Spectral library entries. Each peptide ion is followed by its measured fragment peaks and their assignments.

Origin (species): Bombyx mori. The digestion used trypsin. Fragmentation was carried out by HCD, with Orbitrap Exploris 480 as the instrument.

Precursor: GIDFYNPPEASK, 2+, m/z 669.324
```
141.103 / 67
143.118 / 539 "a2+"
147.113 / 219 "y1+"
169.097 / 59
169.134 / 196
171.113 / 218 "b2+"
175.120 / 244
185.093 / 55
186.124 / 70
197.129 / 95
217.100 / 60
217.137 / 101
229.155 / 291
231.153 / 140
232.153 / 136
235.109 / 183
235.145 / 104
244.166 / 59
245.130 / 61
261.161 / 80
262.119 / 80
263.102 / 67
278.115 / 74
283.145 / 182
286.141 / 332 "b3+"
294.182 / 161
311.140 / 67
316.166 / 59
324.157 / 67 "int PPE"
348.155 / 60
376.189 / 118 "int IDF"
377.227 / 197
405.213 / 79
409.211 / 113
413.250 / 54
422.225 / 103
423.229 / 121
439.235 / 80
440.237 / 227
441.241 / 281
482.222 / 57
500.237 / 89
531.279 / 134 "y5+"
538.290 / 55
539.316 / 64
610.320 / 92 "y6-H2O+"
628.332 / 1000 "y6+"
632.337 / 115
639.331 / 119
651.325 / 106
652.308 / 99
725.355 / 53 "y7-NH3+"
732.341 / 53
742.377 / 218 "y7+"
745.409 / 280
780.397 / 53
794.923 / 60
868.449 / 102
879.454 / 112
905.441 / 140 "y8+"
930.541 / 94
1052.512 / 53 "y9+"
1077.608 / 129
1167.543 / 92 "y10+"
```
Confidence: 99%

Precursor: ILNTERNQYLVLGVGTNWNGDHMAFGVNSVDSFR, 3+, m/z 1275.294
```
269.107 / 92 "int HM"
409.221 / 1000 "y3+"
524.248 / 198 "y4+"
566.793 / 185 "b9++"
623.331 / 250 "b10++"
672.870 / 128 "b11++"
710.352 / 158 "y6+"
733.849 / 249 "y13++"
824.394 / 354 "y7+"
877.395 / 116
923.461 / 103 "y8+"
969.519 / 115 "b8+"
970.442 / 170
980.484 / 556 "y9+"
1027.456 / 115
1106.002 / 126 "y20++"
1106.494 / 262
1127.552 / 499 "y10+"
1132.578 / 191 "b9+"
1184.037 / 133 "y22++"
1184.541 / 288 "y22++ iso1"
1198.591 / 709 "y11+"
1232.585 / 102
1240.591 / 170 "y23++"
1245.664 / 301 "b10+"
1247.689 / 94
1248.131 / 111 "b22++"
1248.634 / 274 "b22++ iso1"
1249.621 / 94
1263.956 / 126
1269.629 / 299 "prec-NH3+++"
1269.960 / 918 "prec-NH3+++ iso1"
1290.615 / 99
1300.155 / 96
1314.154 / 209
1316.737 / 107 "a11+"
1329.634 / 387 "y12+"
1344.734 / 436 "b11+"
1345.735 / 442 "b11+ iso1"
1349.674 / 255
1423.208 / 145
1457.818 / 364 "b12+"
1458.817 / 395 "b12+ iso1"
1466.691 / 216 "y13+"
1467.690 / 221 "y13+ iso1"
1514.844 / 147 "b13+"
1515.843 / 160 "b13+ iso1"
1585.917 / 105 "a14+"
1586.916 / 114 "a14+ iso1"
1613.912 / 259 "b14+"
1614.908 / 323 "b14+ iso1"
1638.753 / 161 "y15+"
1639.739 / 183
1708.830 / 141
1752.815 / 165
1753.788 / 208
1754.763 / 100
1886.025 / 102 "b17+"
1887.027 / 138 "b17+ iso1"
2187.146 / 106
2210.990 / 110 "y20+"
2211.981 / 183 "y20+ iso1"
2358.194 / 106 "b21+"
2359.198 / 233 "b21+ iso1"
```
Confidence: 99%

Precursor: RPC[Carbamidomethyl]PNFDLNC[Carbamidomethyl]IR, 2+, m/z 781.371
```
157.110 / 128 "y1-H2O+"
158.093 / 57 "y1-NH3+"
159.092 / 356
173.129 / 57
175.120 / 475 "y1+"
183.076 / 67
200.104 / 173
201.124 / 76 "int DL-CO"
215.139 / 103
217.081 / 76
218.150 / 101
229.119 / 60 "int DL"
235.108 / 85
245.076 / 163
254.161 / 58 "b2+"
271.178 / 55 "y2-NH3+"
288.203 / 68 "y2+"
307.142 / 53
315.202 / 89
316.115 / 158
414.192 / 52 "b3+"
456.172 / 56
460.187 / 52
598.292 / 66
638.273 / 66
658.896 / 54
675.365 / 453 "y5+"
683.888 / 65
695.403 / 69
699.429 / 67
700.439 / 74
701.448 / 76
726.865 / 82
727.355 / 80
735.867 / 92
751.844 / 137
763.384 / 146
764.382 / 179
771.905 / 57
772.378 / 402 "prec-H2O++"
772.862 / 1000 "prec-NH3++"
817.398 / 69
870.359 / 115 "b7-NH3+"
887.385 / 493 "b7+"
889.432 / 343
905.484 / 85
987.612 / 90
988.615 / 103
990.478 / 207
1000.464 / 91 "b8+"
1048.475 / 78
1070.993 / 61
1097.493 / 52 "b9-NH3+"
1098.513 / 61
1103.565 / 113
1114.528 / 111 "b9+"
1148.559 / 154 "y9+"
1173.700 / 69
1195.583 / 112
1247.574 / 58
1274.541 / 74 "b10+"
1359.643 / 78
1387.632 / 79 "b11+"
1405.641 / 210 "y11+"
```
Confidence: 99%

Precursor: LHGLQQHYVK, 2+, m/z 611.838
```
129.103 / 238 "y1-H2O+"
130.087 / 112 "y1-NH3+"
131.082 / 58
136.076 / 455 "imm. Y"
147.113 / 250 "y1+"
159.077 / 124
166.062 / 303
175.119 / 181
178.134 / 80
195.089 / 79
198.124 / 94
204.135 / 90
216.098 / 98
223.156 / 222 "a2+"
226.119 / 260
234.124 / 218
234.147 / 81
237.124 / 1000
244.093 / 65
246.182 / 112 "y2+"
251.151 / 641 "b2+"
265.119 / 97
274.188 / 87
308.172 / 148 "b3+"
319.161 / 68
341.145 / 65
351.178 / 92
361.221 / 83
390.203 / 66
393.723 / 87
407.720 / 152 "b7++"
409.247 / 82 "y3+"
432.710 / 127
434.262 / 59
442.236 / 64
471.221 / 213
475.254 / 60
479.734 / 894
482.246 / 60
489.253 / 98 "b8++"
490.267 / 60
536.296 / 62
546.301 / 112 "y4+"
555.297 / 353 "y9++"
564.294 / 110
594.325 / 125
618.322 / 234
636.321 / 134
674.357 / 74
677.375 / 74 "b6+"
701.351 / 67
727.355 / 150
733.349 / 603
751.348 / 402
786.424 / 58
814.435 / 78 "b7+"
826.421 / 128
844.385 / 124
850.415 / 170
861.408 / 394
915.505 / 60 "y7+"
958.462 / 988
964.464 / 149
972.530 / 560 "y8+"
```
Confidence: 99%